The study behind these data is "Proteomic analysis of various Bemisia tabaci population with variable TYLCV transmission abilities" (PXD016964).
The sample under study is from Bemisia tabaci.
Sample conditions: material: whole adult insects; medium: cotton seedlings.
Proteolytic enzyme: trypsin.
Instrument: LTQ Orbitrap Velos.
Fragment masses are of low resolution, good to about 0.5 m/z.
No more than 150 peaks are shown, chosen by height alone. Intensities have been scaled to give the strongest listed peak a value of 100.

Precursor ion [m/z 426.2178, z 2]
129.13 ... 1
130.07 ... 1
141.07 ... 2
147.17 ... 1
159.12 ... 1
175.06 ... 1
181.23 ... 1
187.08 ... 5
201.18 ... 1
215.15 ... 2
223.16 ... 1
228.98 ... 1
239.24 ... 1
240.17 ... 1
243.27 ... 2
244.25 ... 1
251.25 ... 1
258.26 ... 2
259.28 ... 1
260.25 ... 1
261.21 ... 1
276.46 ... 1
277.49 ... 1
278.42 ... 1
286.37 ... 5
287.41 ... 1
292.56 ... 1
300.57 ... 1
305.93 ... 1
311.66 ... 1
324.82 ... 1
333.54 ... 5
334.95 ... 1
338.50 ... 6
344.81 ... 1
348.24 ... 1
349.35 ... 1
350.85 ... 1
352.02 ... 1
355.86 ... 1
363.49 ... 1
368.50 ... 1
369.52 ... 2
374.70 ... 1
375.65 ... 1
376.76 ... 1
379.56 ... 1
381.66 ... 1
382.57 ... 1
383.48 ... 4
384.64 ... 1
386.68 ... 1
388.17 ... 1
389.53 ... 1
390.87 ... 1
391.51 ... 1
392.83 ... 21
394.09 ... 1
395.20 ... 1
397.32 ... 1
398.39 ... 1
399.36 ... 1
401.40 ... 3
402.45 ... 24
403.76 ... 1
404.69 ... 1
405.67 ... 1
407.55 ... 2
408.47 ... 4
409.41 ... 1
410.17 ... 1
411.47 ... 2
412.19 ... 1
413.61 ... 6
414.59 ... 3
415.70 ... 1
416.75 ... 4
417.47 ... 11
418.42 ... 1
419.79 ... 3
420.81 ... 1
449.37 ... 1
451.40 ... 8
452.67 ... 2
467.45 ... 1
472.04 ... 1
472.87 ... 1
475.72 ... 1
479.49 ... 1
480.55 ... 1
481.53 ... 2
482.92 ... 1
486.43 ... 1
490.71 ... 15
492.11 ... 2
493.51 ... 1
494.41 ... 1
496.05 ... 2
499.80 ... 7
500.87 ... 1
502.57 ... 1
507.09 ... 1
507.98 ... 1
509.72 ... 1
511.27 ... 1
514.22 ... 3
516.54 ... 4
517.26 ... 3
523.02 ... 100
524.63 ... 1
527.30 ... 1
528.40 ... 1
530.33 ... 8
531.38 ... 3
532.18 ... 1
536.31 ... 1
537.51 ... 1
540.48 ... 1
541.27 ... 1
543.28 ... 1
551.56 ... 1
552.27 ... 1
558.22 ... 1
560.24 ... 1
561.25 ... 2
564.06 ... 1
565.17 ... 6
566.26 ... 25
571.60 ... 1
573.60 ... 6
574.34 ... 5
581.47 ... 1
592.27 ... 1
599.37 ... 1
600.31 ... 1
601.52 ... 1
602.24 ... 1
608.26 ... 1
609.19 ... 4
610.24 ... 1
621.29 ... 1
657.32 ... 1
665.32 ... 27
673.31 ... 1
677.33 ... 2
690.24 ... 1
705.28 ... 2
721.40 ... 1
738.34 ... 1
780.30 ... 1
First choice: ADVDLYR - 99%
Modified residues: none; Monoisotopic mass: 850.4185 Da; Mass error: +3.0 ppm; Matched intensity: 21%; Bonds covered: 5 of 6; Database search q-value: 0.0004; From protein: GMP reductase (BEMITA_LOCUS4981, A0A9P0A7Q3); Residues: 28-34; Species: Bemisia tabaci; Residues whose order the peaks leave open: A1-D2
Explained peaks: 187.08 b2; 286.37 b3; 401.40 b4; 417.47 precursor-H2O++; 451.40 y3; 514.22 b5; 566.26 y4; 665.32 y5; 677.33 b6